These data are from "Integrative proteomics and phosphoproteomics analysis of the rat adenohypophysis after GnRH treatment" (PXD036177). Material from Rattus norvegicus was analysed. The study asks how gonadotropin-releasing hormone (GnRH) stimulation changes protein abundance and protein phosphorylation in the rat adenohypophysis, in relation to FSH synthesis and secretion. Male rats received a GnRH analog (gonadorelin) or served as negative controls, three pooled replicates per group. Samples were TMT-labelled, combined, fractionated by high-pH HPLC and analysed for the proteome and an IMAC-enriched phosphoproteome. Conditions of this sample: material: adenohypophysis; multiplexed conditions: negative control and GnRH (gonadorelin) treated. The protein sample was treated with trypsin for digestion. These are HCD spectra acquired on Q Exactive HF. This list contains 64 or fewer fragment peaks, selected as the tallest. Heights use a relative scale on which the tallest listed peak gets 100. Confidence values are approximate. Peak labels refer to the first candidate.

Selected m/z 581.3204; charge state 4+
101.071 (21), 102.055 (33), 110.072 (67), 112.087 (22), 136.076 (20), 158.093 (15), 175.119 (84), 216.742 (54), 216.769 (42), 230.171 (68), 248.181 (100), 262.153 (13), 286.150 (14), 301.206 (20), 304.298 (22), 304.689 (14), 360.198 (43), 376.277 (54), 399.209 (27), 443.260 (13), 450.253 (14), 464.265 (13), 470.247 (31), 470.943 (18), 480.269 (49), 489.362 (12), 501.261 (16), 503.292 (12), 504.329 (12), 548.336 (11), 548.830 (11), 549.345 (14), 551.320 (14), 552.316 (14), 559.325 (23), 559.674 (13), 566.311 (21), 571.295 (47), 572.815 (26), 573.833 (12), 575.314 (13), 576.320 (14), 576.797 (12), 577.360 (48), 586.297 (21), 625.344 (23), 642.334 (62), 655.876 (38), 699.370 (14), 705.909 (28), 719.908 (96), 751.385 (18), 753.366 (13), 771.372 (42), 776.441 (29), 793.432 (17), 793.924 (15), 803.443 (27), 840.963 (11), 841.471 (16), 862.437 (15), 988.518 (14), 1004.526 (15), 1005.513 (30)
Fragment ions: 175.119 y1, 262.153 y2, 399.209 y3, 470.247 y4, 571.295 y5, 286.150 y5^2, 642.334 y6, 771.372 y7, 655.876 b10^2, 719.908 b11^2, 480.269 b11^3, 776.441 b12^2, 840.963 b13^2, 158.093 y1-NH3, 753.366 y7-H2O, 101.071 Q immonium, 102.055 E immonium, 110.072 H immonium, 112.087 R-NH3 immonium, 230.171 cleaved tag, 841.471 b13^2+i
Candidate: TK[+229.1629]LHQLSGSEQLEATAHSR [90%]
PTMs: a TMT 6/10/11-plex tag on K2
Molecular formula: C95[13C]4H165N30[15N]O33
Precursor mass error: +10.1 ppm
Intensity explained: 45%
Bonds covered: 9 of 18
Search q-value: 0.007
Protein match: C-Jun-amino-terminal kinase-interacting protein 4 (Spag9, A0A0G2K6E8)
Location: 177-195
Species: Rattus norvegicus
Measured neutral mass: 2321.252 Da